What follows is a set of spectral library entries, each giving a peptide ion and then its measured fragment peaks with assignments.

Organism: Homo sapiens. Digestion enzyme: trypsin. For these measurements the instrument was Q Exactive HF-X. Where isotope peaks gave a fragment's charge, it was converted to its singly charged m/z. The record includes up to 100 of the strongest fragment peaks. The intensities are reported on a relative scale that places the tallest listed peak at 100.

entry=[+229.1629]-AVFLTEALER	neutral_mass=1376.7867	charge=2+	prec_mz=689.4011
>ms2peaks
1377.795[100] prec
175.119[49] y1
1219.665[47]
230.170[39] cleaved tag
1222.673[24]
301.206[23] b1
488.282[19] y4
400.276[18] b2
547.345[18] b3
890.520[16] b6
110.071[16]
660.429[15] b4
961.557[14] b7
978.525[14] y8
1077.593[13] y9
273.211[12] a1
761.477[9] b5
376.276[9]
1148.630[9]
102.055[8] E immonium
372.236[8]
372.280[7] a2
831.457[7] y7
248.181[7]
120.081[7] F immonium
287.135[6] y2-NH3
436.758[6]
743.467[6] b5-H2O
718.373[6] y6
158.092[6] y1-NH3
269.124[6]
302.135[4] internal TEA
116.071[4]
243.134[4] internal LE
112.087[4] R-NH3 immonium
188.159[4]
231.097[3] internal TE
400.219[3] y3-NH3
1202.643[3]
213.151[3]
215.139[3] internal LT
1074.640[3] b8
872.508[3] b6-H2O
381.242[3]
519.350[3] a3
1332.767[3]
173.150[3]
417.246[3] y3
304.162[3] y2
1175.635[3]
617.327[3] y5
574.304[3]
447.312[3]
186.153[3]
176.159[2]
473.329[2]
229.166[2]
197.128[2] internal LT-H2O
185.128[2] internal AL
862.525[2] a6
680.396[2] prec-H2O++
252.095[2]
226.119[2]
463.308[2]
1098.703[2]
136.076[2]
415.218[2] internal LTEA
1205.651[2]
399.274[2]
154.061[2]
344.196[2]
673.371[2]
1203.688[2] b9
230.177[2]
382.208[2]
471.256[2] y4-NH3
115.087[2]
213.087[2] internal TE-H2O
360.223[2]
632.434[2] a4
300.202[2]
433.297[2]
157.133[2] internal AL-CO
1278.640[2]
247.144[2] internal VF
101.071[2]
157.108[2] y1-H2O
580.365[2]
172.072[1]
546.343[1]
889.515[1]
518.350[1]
481.282[1]
284.126[1] internal TEA-H2O
227.102[1]
659.429[1]
1348.786[1]
217.082[1]
960.559[1]
1438.670[1]
END
Confidence: 99%